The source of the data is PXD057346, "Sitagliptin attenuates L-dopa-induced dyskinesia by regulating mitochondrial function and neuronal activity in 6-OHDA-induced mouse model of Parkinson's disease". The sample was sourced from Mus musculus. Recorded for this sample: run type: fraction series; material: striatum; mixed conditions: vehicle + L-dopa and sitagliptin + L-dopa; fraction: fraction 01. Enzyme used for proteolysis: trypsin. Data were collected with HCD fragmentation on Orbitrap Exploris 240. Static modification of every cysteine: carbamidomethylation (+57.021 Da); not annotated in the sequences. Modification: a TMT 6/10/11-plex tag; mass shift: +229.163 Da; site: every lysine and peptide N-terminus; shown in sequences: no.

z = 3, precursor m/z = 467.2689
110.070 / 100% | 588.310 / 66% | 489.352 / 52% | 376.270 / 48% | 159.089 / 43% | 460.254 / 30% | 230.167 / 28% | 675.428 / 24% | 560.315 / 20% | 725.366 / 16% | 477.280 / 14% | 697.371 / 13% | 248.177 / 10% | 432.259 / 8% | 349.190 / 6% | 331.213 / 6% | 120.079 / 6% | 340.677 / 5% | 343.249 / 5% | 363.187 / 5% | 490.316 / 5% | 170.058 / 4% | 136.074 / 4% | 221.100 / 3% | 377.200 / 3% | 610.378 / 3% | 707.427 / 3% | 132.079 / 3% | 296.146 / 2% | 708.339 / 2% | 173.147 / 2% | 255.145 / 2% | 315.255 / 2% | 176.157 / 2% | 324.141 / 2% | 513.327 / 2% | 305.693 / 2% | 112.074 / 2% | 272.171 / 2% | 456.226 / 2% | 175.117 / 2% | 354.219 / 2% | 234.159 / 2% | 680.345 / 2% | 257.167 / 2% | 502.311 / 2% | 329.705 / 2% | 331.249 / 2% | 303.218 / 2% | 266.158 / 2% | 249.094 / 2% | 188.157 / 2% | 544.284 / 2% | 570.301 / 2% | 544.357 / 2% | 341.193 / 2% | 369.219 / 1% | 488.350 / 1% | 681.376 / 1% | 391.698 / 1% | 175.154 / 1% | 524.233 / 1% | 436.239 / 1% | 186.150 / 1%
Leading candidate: TEQHWLK
Posterior probability: 0.99
Other possibilities: none
PTMs: only the fixed ones
Calculated monoisotopic mass: 1398.8025 Da
Error: -12.6 ppm
Intensity explained: 79%
Cleavages seen: 6 of 6
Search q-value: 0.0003
Taxon: Mus musculus
Order not shown by the fragments: none
Identified fragments: 110.070 [immonium H] | 588.310 [b3+] | 489.352 [y2+] | 376.270 [y1+] | 159.089 [immonium W] | 460.254 [b2+] | 230.167 [whole tag] | 675.428 [y3+] | 560.315 [a3+] | 725.366 [b4+] | 697.371 [a4+] | 432.259 [a2+] | 331.213 [b1+] | 363.187 [b4++] | 296.146 [internal-HW-CO] | 708.339 [b4-NH3+] | 324.141 [internal-HW] | 456.226 [b5++] | 329.705 [y3-NH3++] | 303.218 [a1+] | 570.301 [b3-H2O+]